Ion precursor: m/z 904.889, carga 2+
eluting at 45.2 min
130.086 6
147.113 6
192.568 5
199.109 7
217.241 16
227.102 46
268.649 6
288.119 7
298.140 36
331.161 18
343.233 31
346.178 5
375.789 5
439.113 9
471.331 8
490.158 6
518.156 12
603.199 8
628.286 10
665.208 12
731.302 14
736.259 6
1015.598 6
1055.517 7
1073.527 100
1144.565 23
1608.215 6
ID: EGTC(triox)PEAPTDEC(cam)KPVK, probability 40%
Measured neutral mass: 1807.763 Da
Fragment assignments:
1073.527  y9
227.102  int PE
298.140  int PEA
343.233  y3
1144.565  y10
731.302  int PTDEC(cam)K
518.156  b5-H2O
665.208  b6
439.113  b4
471.331  y4
199.109  int PT
288.119  b3
1055.517  y9-H2O
147.113  y1
130.086  y1-NH3

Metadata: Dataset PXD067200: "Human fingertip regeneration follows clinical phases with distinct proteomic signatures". The specimen is from Homo sapiens. Sample conditions: material: wound fluid; clinical group: fingertip amputation wound; treatment: silicone finger cap. Protease for the digest: trypsin. The peptides were measured on Q Exactive HF.